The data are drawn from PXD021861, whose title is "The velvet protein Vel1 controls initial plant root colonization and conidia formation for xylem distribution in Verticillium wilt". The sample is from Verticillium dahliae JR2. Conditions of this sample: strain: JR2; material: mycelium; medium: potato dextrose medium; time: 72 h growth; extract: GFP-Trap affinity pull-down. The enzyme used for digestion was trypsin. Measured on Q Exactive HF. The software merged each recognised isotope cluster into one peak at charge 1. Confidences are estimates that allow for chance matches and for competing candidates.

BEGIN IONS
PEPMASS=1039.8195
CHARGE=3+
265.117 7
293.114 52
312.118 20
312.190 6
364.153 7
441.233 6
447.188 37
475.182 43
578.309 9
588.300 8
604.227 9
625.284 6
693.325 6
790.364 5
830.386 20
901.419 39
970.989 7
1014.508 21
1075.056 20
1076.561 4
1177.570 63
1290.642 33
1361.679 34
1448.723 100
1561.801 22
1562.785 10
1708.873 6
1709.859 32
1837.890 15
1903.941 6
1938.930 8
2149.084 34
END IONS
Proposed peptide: [Gln->pyro-Glu]-QEAYEYSDPITEFISALYIAHDFNAAR
Chance of being right: 0.99
Close rivals: -
Theoretical neutral mass: 3116.4403 Da
Explained intensity: 88%
Cleavages seen: 16 of 26
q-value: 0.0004
Organism: Verticillium dahliae
Matched peaks:
ion	m/z
int. YE-CO	265.117
int. YE	293.114
b3	312.118
int. PIT	312.190
int. PITE	441.233
a4	447.188
b4	475.182
y5	578.309
int. PITEF	588.300
b5	604.227
y6	693.325
y7	830.386
y8	901.419
y9	1014.508
y19^2	1075.056
y10	1177.570
y11	1290.642
y12	1361.679
y13	1448.723
y14	1561.801
y15	1708.873
y16	1837.890
y19	2149.084